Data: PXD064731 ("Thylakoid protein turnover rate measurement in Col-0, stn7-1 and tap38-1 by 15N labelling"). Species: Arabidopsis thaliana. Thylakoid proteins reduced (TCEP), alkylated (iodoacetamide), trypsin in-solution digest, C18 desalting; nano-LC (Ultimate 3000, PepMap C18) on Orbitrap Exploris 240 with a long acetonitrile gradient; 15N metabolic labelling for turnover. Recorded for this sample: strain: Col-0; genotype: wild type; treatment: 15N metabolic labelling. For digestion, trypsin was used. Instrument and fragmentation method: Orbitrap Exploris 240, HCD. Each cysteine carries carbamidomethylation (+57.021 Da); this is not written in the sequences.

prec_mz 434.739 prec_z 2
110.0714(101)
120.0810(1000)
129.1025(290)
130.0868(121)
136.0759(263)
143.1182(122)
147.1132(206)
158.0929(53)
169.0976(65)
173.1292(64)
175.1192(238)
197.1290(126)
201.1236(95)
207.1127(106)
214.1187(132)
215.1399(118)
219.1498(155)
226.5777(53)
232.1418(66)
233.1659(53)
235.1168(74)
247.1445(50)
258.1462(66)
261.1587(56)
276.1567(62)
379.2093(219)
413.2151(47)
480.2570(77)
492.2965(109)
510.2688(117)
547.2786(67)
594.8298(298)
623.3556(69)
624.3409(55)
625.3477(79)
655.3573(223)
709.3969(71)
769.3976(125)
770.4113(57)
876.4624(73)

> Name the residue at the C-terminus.
Arginine, R.

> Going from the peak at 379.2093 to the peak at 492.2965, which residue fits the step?
Between the peaks lies a gap of 113.0872, matching leucine or isoleucine (L/I), for which the residue mass is 113.0841.

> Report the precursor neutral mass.
It comes to 867.463 Da, via (m/z − 1.00728) × 2.

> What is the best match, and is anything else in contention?
VNYIFGR
Probability: 99%

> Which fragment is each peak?
120.0810 = Imm-F; 136.0759 = Imm-Y; 175.1192 = y1; 655.3573 = y5; 379.2093 = y3; 214.1187 = b2; 769.3976 = y6; 492.2965 = y4; 232.1418 = y2; 261.1587 = IF internal; 233.1659 = IF-CO internal; 158.0929 = y1-NH3

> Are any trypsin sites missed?
Count: 0.

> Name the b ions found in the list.
b2.